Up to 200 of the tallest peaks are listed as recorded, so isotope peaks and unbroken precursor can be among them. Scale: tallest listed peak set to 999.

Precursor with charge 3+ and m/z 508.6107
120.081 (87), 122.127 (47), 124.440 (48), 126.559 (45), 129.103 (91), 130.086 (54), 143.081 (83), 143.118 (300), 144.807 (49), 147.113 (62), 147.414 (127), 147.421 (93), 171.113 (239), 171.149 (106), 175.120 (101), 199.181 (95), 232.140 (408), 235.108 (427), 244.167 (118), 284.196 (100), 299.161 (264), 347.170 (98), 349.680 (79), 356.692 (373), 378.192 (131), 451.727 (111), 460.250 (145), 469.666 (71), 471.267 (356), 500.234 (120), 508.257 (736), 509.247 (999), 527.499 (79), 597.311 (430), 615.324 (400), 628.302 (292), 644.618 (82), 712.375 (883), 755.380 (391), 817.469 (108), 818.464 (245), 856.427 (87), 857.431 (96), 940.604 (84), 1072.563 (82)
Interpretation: AVLIAAEGSPGSPQAR
ID confidence: fairly high
Modified residues: none
Molecular formula: C65H110N20O22
Error: -0.1 ppm
Bonds covered: 7 of 15
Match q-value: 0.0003
Protein: Uncharacterized protein LOC113509034 isoform X3 (LOC113509034, A0A7E5X655)
Taxon: Trichoplusia ni
Residues the ladder does not order: A1-V2, I4-E7, G8-S9, G11-S12, P13-A15
Peak identities: y7 712.38; y6-H2O 597.31; y6 615.32; y7^2+ 356.69; y4 471.27; a2 143.12; y6-H2O^2+ 299.16; b2 171.11; y1 175.12; b3 284.20; y9 iso1 857.43; y9 856.43; internal AA 143.08

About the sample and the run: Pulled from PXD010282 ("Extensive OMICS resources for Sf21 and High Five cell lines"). Organisms in this study: Spodoptera frugiperda and Trichoplusia ni. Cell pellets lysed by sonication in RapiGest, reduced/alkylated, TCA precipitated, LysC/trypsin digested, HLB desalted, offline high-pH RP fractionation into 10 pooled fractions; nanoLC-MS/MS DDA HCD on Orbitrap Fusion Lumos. Recorded for this sample: strain: High Five; material: cells; extract: tryptic peptides, high pH reversed-phase prefractionated; method: MaxQuant Andromeda peak list, HCD FTMS. Enzyme: trypsin. These are deconvoluted peaks, so an ion of higher charge, the precursor included, can appear at its 1+ m/z.